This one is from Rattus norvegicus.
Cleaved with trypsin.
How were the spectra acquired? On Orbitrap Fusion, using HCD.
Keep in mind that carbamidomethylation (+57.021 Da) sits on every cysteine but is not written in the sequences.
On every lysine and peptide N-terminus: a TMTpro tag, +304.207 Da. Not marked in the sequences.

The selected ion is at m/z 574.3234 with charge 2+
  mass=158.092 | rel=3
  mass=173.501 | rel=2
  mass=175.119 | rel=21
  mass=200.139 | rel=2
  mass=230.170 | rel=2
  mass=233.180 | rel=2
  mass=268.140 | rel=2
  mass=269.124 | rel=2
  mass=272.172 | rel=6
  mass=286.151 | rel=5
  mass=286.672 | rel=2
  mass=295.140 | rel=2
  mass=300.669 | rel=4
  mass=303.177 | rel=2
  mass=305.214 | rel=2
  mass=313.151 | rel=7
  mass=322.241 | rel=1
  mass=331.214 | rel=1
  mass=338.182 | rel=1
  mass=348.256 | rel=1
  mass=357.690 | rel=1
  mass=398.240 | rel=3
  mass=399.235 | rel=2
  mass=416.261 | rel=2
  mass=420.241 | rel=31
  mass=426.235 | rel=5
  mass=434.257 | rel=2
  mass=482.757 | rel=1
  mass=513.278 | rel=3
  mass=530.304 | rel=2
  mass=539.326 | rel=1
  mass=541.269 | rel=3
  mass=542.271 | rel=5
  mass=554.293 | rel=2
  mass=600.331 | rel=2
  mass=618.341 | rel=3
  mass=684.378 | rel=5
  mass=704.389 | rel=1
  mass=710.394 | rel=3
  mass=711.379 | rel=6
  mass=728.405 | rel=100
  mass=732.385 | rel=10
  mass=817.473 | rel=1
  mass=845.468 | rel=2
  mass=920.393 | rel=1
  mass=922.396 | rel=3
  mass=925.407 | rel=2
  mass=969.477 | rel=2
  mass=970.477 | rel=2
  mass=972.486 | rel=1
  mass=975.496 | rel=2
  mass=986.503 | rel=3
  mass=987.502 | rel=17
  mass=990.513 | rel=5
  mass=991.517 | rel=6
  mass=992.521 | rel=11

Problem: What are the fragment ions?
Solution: 175.119 (y1) | 303.177 (y2) | 416.261 (y3) | 530.304 (y4) | 728.405 (y6) | 420.241 (b1) | 618.341 (b3) | 732.385 (b4) | 845.468 (b5) | 158.092 (y1-NH3) | 286.151 (y2-NH3) | 399.235 (y3-NH3) | 513.278 (y4-NH3) | 710.394 (y6-H2O) | 711.379 (y6-NH3) | 600.331 (b3-H2O) | 704.389 (a4) | 817.473 (a5) | 295.140 (internal PTN-H2O) | 313.151 (internal PTN) | 426.235 (internal PTNI) | 554.293 (internal PTNIQ) | 305.214 (cleaved tag)

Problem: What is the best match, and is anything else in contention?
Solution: DPTNIQR (98%)